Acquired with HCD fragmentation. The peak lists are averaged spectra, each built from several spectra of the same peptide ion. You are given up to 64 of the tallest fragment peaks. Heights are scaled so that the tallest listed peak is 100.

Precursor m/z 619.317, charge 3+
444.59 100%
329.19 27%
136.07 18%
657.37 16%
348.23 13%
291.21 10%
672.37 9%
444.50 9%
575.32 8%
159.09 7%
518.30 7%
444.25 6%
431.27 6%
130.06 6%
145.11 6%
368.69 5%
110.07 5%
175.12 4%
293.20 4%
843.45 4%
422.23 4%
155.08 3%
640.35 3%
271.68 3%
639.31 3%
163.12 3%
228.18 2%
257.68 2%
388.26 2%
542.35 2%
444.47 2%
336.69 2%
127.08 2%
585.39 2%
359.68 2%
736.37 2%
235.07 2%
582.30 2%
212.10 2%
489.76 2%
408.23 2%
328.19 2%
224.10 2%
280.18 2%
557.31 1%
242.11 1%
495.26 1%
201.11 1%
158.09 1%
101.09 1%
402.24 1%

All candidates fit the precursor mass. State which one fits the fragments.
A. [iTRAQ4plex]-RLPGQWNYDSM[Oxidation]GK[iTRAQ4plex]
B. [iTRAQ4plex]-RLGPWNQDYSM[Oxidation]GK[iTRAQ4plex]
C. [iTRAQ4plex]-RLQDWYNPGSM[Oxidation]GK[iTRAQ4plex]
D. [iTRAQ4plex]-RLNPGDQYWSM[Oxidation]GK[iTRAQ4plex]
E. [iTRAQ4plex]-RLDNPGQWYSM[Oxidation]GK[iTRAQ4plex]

C. b and y ions that find a matching peak: 4 for A, 4 for B, 13 for C, 4 for D and 4 for E.

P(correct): 0.99
Fragment assignments:
136.07	Imm-Y
145.11	cleaved tag
159.09	Imm-W
224.10	int PGS-H2O
242.11	int PGS
271.68	b3^2+
291.21	y1
329.19	b4^2+
336.69	y6-CH4SO^2+
348.23	y2
359.68	y6-H2O^2+
368.69	y6^2+
422.23	b5^2+
431.27	y3-CH4SO
495.26	y3
518.30	y4-CH4SO
542.35	b3
575.32	y5-CH4SO
582.30	y4
639.31	y5
640.35	b4-NH3
657.37	b4
672.37	y6-CH4SO
736.37	y6
843.45	b5